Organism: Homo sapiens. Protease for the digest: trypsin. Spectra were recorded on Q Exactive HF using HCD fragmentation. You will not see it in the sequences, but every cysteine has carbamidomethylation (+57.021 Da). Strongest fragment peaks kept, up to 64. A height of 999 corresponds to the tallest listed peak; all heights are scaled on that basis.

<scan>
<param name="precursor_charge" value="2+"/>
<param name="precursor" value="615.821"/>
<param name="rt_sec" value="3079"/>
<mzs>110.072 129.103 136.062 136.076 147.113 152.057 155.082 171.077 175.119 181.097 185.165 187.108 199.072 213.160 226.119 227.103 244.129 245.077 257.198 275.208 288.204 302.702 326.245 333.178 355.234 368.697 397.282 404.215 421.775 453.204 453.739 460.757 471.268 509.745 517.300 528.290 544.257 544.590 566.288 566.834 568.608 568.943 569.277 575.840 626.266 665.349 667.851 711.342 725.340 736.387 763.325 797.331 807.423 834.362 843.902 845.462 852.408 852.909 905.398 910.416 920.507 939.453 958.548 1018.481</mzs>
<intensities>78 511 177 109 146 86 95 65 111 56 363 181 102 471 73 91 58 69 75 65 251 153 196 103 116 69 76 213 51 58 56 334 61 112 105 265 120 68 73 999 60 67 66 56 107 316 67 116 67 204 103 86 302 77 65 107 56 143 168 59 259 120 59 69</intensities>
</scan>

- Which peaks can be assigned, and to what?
  175.119 -> y1 +R | 288.204 -> y2 +L | 626.266 -> y5 +GNS(ph) | 763.325 -> y6 +H | 834.362 -> y7 +A | 905.398 -> y8 +A | 453.204 -> y8++ | 1018.481 -> y9 +I | 509.745 -> y9++ | 566.288 -> y10++ +L | 213.160 -> b2 +VL | 326.245 -> b3 +I | 397.282 -> b4 +A | 471.268 -> y4-H3PO4 | 528.290 -> y5-H3PO4 | 665.349 -> y6-H3PO4 | 333.178 -> y6-H3PO4++ | 736.387 -> y7-H3PO4 | 368.697 -> y7-H3PO4++ | 807.423 -> y8-H3PO4 | 404.215 -> y8-H3PO4++ | 920.507 -> y9-H3PO4 | 460.757 -> y9-H3PO4++ | 517.300 -> y10-H3PO4++ | 845.462 -> b9-H3PO4 | 958.548 -> b10-H3PO4 | 185.165 -> a2 | 566.834 -> precursor-H3PO4++ | 110.072 -> Imm-H

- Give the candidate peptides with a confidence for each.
  VLIAAHGNS(ph)LR, 99%

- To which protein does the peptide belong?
  Phosphoglycerate mutase 2 (PGAM2, P15259), residues 181 to 191; number of other genes with the same peptide: 1.